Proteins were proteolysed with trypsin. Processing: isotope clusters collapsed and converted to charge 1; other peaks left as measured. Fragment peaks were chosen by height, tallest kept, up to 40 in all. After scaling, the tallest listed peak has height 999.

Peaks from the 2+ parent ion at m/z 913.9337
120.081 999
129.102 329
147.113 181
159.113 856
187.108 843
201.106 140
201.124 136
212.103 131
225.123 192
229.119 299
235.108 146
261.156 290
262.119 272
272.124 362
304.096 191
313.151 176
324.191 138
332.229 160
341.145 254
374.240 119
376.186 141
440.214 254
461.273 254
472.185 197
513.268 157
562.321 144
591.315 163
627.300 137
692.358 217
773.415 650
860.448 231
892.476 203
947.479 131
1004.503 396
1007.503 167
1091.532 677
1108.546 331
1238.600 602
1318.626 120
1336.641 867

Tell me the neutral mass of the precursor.
Computed: 1825.853 Da. Method: (m/z − 1.00728) × 2.

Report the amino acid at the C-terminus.
Residue: lysine (K).

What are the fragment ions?
120.081: imm. F, 159.113: a2, 187.108: b2, 1091.532: y11, 773.415: y7, 1238.600: y12, 1004.503: y10, 272.124: VDG internal, 129.102: y1-H2O, 261.156: y2, 461.273: y4, 440.214: b5-H2O, 860.448: y8, 304.096: DGM internal, 147.113: y1, 313.151: PNT internal, 513.268: PNTSL internal, 235.108: FS internal, 562.321: y5, 201.124: SL internal, 947.479: y9, 212.103: PN internal, 374.240: y3

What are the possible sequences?
1) SVVDGMFSGSSPNTSLNK	99%

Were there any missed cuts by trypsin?
Missed sites: 0.

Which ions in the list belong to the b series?
b2.